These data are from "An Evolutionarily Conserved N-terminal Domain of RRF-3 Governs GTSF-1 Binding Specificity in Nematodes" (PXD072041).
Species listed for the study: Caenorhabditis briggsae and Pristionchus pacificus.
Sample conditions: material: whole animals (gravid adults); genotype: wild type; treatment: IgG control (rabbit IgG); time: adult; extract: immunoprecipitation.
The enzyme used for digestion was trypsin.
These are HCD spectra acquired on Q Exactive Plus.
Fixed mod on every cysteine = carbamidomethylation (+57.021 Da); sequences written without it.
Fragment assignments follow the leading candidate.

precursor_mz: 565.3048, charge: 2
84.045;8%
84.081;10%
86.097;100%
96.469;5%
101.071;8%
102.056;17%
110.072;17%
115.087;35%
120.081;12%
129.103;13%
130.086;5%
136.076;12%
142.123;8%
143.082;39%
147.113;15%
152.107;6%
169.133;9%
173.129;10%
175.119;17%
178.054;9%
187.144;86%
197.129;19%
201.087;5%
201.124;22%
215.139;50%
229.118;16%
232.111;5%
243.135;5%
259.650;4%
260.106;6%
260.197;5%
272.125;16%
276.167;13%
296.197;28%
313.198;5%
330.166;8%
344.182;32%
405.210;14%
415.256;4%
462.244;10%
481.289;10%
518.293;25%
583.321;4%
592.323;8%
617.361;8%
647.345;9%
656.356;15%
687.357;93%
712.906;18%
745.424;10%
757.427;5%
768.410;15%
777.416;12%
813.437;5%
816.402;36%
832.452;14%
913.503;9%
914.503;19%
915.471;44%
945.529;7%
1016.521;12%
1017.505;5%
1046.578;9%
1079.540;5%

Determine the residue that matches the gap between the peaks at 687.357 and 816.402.
They sit 129.045 apart, and that matches glutamate (E) (residue mass 129.043).

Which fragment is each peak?
y1+ = 175.119, y3+ = 462.244, y5+ = 687.357, y5++ = 344.182, y6+ = 816.402, y7+ = 915.471, y8+ = 1016.521, b2+ = 215.139, b2-H2O+ = 197.129, b3-H2O+ = 296.197, a2+ = 187.144, int(TV-CO) = 173.129, int(TV) = 201.124, int(VE) = 229.118, int(TVE) = 330.166, imm E-H2O = 84.045, imm L/I = 86.097, imm Q = 101.071, imm E = 102.056

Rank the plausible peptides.
1. LTVEPQTWR (high)
Probably co-isolated: AAELGAHTLSGAVIETR, 3+, precursor 565.97. Ions: b2+ = 143.082, b3+ = 272.125, y2+ = 276.167, y3+ = 405.210, y4+ = 518.293, y5+ = 617.361, y7+ = 745.424, y8+ = 832.452